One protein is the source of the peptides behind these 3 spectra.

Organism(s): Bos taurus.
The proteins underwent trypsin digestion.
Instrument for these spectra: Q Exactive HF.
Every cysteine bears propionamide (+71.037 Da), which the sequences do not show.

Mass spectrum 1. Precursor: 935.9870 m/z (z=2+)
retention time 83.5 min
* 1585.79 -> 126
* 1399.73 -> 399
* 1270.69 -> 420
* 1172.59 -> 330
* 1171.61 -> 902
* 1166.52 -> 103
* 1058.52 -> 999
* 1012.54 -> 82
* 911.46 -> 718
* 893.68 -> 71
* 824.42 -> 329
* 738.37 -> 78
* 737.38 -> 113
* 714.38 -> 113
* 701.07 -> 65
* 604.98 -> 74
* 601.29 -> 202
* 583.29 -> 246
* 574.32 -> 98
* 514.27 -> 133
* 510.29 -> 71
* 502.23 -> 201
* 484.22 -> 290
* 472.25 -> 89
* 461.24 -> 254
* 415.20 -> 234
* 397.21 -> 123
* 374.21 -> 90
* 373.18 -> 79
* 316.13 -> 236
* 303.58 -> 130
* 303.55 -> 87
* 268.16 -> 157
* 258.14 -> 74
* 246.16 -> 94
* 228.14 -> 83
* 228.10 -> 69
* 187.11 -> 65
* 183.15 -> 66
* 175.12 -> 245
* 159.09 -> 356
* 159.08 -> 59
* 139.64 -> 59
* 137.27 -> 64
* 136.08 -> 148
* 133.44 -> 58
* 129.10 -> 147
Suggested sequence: VSVWEVLFSSYLSQAR
Posterior probability: 99%
Close rivals: nothing close
Ions assigned: y1+ (175.12), y2+ (246.16), y3+ (374.21), y4+ (461.24), y5+ (574.32), y6+ (737.38), y7+ (824.42), y8+ (911.46), y9+ (1058.52), y10+ (1171.61), y11+ (1270.69), y12+ (1399.73), y13+ (1585.79), b2+ (187.11), b4+ (472.25), b5+ (601.29), b3-H2O+ (268.16), b5-H2O+ (583.29), int(WE) (316.13), int(VWE) (415.20), int(SVWE) (502.23), int(VWEV) (514.27), Imm-Y (136.08), Imm-W (159.09)

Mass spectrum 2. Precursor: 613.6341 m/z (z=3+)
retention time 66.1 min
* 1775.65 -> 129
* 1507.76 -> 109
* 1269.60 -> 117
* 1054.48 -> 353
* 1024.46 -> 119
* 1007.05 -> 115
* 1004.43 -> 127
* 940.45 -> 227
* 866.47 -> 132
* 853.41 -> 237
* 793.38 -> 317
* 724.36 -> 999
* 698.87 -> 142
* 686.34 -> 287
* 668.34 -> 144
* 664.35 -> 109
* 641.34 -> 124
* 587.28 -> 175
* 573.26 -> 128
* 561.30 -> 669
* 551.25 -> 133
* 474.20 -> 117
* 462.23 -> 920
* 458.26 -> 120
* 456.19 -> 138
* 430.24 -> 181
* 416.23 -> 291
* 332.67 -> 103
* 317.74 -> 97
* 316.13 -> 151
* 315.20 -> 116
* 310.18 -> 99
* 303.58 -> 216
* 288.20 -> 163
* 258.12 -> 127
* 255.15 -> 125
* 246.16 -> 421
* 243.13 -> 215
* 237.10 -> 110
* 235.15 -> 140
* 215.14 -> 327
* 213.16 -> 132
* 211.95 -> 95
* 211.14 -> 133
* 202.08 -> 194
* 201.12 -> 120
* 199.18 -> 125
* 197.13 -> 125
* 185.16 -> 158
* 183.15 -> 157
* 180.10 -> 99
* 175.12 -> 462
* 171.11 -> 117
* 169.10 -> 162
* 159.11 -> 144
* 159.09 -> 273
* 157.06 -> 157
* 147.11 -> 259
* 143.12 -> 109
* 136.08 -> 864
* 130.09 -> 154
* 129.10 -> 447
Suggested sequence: VSAWELVNSEYVSEAR
Posterior probability: 99%
Close rivals: nothing close
Ions assigned: y1+ (175.12), y2+ (246.16), y4+ (462.23), y5+ (561.30), y6+ (724.36), y7+ (853.41), y8+ (940.45), y9+ (1054.48), b5+ (573.26), b6+ (686.34), b2-H2O+ (169.10), b6-H2O+ (668.34), a2+ (159.11), int(LV-CO) (185.16), int(NS) (202.08), int(LV) (213.16), int(EL-CO) (215.14), int(EL) (243.13), int(AW) (258.12), int(WE) (316.13), int(SAWE) (474.20), Imm-Y (136.08), Imm-W (159.09)

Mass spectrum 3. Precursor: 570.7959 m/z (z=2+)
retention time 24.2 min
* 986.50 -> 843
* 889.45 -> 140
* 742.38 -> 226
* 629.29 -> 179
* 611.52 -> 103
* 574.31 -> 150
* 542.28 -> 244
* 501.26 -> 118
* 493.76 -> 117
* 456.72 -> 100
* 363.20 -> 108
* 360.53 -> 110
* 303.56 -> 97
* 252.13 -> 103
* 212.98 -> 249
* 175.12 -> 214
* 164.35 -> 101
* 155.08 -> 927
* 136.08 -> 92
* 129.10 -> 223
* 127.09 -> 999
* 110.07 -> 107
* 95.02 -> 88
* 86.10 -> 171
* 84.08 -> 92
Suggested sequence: GPPFIEHSTR
Posterior probability: 99%
Close rivals: nothing close
Ions assigned: y1+ (175.12), y3+ (363.20), y5+ (629.29), y6+ (742.38), y7+ (889.45), y8+ (986.50), y8++ (493.76), y9++ (542.28), b2+ (155.08), b3+ (252.13), a2+ (127.09), Imm-L/I (86.10), Imm-H (110.07)

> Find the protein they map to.
Epiplakin 1 (EPPK1, A0A3Q1LMV9).